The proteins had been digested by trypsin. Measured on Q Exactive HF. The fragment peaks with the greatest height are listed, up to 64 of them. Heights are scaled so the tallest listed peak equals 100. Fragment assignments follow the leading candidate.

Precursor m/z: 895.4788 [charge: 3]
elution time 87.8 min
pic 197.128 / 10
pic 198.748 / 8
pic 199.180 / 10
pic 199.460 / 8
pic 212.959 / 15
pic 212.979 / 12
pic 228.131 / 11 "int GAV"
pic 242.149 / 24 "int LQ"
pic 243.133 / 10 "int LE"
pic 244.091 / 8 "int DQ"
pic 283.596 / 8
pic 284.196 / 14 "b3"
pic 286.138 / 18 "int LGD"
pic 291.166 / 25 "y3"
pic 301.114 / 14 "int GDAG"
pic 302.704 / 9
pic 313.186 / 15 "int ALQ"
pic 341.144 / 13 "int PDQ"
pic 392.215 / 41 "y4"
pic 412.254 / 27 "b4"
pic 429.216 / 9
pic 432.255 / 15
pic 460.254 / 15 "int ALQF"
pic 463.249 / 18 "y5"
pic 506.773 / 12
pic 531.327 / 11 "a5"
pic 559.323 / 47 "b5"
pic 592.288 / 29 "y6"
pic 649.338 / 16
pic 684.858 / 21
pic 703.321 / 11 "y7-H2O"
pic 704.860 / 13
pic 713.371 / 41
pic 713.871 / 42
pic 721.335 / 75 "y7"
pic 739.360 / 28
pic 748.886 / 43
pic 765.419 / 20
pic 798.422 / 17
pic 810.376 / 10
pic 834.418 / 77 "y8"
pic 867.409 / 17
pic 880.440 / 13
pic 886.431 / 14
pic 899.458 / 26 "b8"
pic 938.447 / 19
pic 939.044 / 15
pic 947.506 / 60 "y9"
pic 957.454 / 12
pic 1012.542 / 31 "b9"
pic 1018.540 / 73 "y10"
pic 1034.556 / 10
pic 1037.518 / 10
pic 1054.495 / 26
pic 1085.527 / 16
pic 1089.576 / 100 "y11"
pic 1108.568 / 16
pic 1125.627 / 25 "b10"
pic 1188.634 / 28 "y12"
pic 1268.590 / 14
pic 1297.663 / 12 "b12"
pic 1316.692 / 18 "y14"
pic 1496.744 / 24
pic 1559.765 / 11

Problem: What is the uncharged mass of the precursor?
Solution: 2683.415 Da, from (m/z − 1.00728) × 3.

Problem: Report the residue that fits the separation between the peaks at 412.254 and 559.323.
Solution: The gap is 147.069, which matches phenylalanine (F), residue mass 147.068.

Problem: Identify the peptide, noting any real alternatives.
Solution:
- VALQFPDQLLGDAGAVAALLEEATGSK | very high, 99%